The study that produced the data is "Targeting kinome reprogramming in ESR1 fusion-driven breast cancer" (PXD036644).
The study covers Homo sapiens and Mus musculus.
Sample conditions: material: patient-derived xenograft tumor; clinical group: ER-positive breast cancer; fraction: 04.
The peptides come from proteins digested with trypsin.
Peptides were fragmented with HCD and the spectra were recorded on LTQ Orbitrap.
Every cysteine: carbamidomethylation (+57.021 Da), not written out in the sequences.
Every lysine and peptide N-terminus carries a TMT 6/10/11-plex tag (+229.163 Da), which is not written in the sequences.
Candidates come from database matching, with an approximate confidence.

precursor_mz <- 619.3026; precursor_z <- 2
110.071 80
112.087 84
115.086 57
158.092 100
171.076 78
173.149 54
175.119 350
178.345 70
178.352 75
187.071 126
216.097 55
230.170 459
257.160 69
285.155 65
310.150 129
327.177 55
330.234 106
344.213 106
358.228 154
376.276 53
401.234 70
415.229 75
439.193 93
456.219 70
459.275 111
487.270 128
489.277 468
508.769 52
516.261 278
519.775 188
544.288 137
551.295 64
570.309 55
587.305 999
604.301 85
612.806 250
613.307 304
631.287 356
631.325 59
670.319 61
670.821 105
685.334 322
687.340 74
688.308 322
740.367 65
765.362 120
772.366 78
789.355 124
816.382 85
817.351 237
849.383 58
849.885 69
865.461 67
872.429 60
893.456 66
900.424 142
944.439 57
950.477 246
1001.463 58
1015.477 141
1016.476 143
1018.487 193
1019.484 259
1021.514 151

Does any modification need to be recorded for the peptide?
Yep: oxidation on M3.

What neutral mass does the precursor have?
1236.591 Da = 2 × (m/z − 1.00728).

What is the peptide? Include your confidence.
QEM[Oxidation]DSQVR, probability 99%

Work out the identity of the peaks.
{"immonium R-NH3": 112.087, "y1-NH3+": 158.092, "y1+": 175.119, "intact tag": 230.170, "y2-NH3+": 257.160, "a1+": 330.234, "b1+": 358.228, "a2+": 459.275, "b2+": 487.270, "y4+": 489.277, "b3-CH4SO+": 570.309, "parent-CH4SO++": 587.305, "y5+": 604.301, "b4-CH4SO+": 685.334, "y6-CH4SO+": 687.340, "b5-CH4SO+": 772.366, "y7-CH4SO+": 816.382, "b6-CH4SO+": 900.424}